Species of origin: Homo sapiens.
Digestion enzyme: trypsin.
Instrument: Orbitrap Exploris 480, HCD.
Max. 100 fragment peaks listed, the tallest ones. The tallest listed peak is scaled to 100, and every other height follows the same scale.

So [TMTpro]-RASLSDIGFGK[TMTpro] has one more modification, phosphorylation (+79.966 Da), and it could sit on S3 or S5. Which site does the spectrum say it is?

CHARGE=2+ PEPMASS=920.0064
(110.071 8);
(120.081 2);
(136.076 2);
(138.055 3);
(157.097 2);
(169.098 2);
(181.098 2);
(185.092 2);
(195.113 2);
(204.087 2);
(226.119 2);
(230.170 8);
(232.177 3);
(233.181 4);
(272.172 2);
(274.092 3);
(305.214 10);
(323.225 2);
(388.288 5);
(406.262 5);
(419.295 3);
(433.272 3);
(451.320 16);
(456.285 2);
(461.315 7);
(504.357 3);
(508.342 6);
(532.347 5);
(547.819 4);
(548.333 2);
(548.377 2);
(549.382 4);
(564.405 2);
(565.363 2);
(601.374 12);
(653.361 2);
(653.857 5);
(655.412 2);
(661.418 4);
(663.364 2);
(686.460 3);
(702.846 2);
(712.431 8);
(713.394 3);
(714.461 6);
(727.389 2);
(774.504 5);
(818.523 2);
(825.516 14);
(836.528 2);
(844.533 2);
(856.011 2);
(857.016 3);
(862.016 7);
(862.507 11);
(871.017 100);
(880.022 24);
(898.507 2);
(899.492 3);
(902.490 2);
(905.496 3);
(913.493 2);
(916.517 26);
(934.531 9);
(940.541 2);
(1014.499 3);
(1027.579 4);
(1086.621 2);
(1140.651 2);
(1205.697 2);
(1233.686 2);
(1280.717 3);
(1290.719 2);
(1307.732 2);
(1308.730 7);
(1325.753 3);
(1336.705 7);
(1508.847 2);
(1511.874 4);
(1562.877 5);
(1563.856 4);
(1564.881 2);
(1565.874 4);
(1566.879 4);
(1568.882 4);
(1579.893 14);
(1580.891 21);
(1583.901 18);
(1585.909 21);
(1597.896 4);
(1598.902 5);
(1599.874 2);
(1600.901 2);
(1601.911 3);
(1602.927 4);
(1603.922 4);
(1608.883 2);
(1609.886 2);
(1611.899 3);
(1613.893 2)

The evidence from y7 at 1027.579 and y8 at 1140.651 fits S3 and not S5. S3 is the site: [TMTpro]-RAS[Phospho]LSDIGFGK[TMTpro].

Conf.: near certain, 99%
Identified fragments:
imm(F): 120.081
intact tag: 305.214
y1: 451.320
b1: 461.315
a2: 504.357
y2: 508.342
b2: 532.347
b3-H3PO4: 601.374
y3: 655.412
y4: 712.431
b4-H3PO4: 714.461
y5: 825.516
precursor-H3PO4++: 871.017
b6-H3PO4: 916.517
y6: 940.541
b6: 1014.499
y7: 1027.579
b8-H3PO4: 1086.621
y8: 1140.651
b9-H3PO4: 1233.686
y10-H3PO4: 1280.717
b10-H3PO4: 1290.719